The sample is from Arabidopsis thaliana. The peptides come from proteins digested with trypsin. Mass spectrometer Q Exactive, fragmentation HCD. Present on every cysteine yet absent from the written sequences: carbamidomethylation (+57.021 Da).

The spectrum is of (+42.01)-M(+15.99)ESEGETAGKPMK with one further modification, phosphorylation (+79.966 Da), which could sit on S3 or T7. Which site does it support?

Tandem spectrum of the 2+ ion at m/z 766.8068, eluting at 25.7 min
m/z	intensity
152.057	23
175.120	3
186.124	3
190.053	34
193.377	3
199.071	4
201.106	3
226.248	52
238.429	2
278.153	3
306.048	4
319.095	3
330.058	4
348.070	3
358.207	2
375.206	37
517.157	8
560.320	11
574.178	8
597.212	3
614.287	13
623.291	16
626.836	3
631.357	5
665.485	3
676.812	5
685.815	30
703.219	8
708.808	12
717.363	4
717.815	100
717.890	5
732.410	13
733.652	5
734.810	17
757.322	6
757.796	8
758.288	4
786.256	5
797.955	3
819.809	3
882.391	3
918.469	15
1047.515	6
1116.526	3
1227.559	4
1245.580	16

The modified site is S3, giving (+42.01)-M(+15.99)ES(+79.97)EGETAGKPMK. y7 at 732.410, y9 at 918.469 and y10 at 1047.515 can be matched with the modification on S3, but not with it on T7.

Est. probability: 0.99
Fragment assignments:
* 186.124 = internal GK
* 190.053 = b1
* 278.153 = y2
* 319.095 = b2
* 358.207 = internal TAGK
* 375.206 = y3
* 517.157 = b4-H3PO4
* 560.320 = y5
* 574.178 = b5-H3PO4
* 623.291 = y12-H3PO4²⁺
* 631.357 = y6
* 703.219 = b6-H3PO4
* 717.815 = precursor-H3PO4²⁺
* 732.410 = y7
* 757.796 = precursor-H2O²⁺
* 758.288 = precursor-NH3²⁺
* 918.469 = y9
* 1047.515 = y10
* 1116.526 = y11-H3PO4
* 1245.580 = y12-H3PO4